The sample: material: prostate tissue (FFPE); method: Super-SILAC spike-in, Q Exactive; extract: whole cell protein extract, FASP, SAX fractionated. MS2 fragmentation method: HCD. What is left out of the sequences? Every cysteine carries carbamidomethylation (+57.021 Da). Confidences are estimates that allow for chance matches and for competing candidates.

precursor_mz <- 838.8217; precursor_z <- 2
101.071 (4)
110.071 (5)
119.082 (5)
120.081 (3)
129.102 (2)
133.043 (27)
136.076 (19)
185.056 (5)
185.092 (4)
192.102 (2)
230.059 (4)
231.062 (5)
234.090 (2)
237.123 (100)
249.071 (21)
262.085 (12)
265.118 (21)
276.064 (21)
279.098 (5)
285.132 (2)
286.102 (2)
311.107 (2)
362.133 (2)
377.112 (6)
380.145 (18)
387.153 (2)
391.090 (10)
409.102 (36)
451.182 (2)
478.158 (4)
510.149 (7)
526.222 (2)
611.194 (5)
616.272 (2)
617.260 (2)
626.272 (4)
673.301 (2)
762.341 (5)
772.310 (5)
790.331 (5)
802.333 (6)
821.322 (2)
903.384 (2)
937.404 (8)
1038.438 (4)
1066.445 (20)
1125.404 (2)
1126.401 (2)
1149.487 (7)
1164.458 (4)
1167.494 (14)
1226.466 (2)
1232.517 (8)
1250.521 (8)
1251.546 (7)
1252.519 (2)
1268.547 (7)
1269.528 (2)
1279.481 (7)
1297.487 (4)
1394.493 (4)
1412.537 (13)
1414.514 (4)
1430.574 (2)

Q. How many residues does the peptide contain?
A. Peptide length = 14 residues.

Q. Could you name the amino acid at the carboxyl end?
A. The residue is aspartate (D).

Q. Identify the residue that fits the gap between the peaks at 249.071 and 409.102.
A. The residue matching the gap of 160.031 is cysteine (C) with carbamidomethylation, residue mass 160.031.

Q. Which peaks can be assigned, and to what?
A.
110.071: H immonium
120.081: F immonium
133.043: C(cam) immonium
136.076: Y immonium
231.062: y2-H2O+
234.090: internal TC-CO
237.123: a2+
249.071: y2+
262.085: internal TC
265.118: b2+
276.064: internal CD
279.098: internal YD
285.132: internal HF
362.133: b3-H2O+
377.112: internal TCD
380.145: b3+
391.090: y3-H2O+
409.102: y3+
451.182: b4+
478.158: internal TTCD
510.149: y4+
611.194: y5+
762.341: a7+
772.310: b13++
790.331: b7+
937.404: b8+
1066.445: b9+
1125.404: y9+
1126.401: y9+ isotope
1149.487: b10-H2O+
1167.494: b10+
1226.466: y10+
1250.521: b11-H2O+
1268.547: b11+
1279.481: y11-H2O+
1297.487: y11+
1412.537: y12+

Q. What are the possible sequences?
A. TYDATTHFETTCDD
Posterior probability: 99%

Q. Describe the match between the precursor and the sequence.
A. m/z (calc) = 838.8227; error = -1.2 ppm.

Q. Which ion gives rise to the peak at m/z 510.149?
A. The peak at m/z 510.149 is the ion y4+, which here means the last 4 residues (TCDD), charge 1+.

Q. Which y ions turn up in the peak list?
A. y2, y3, y4, y5, y9, y10, y11 and y12.

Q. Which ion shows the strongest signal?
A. That's a2+ at m/z 237.123, in other words the first 2 residues (TY), charge 1+, minus CO.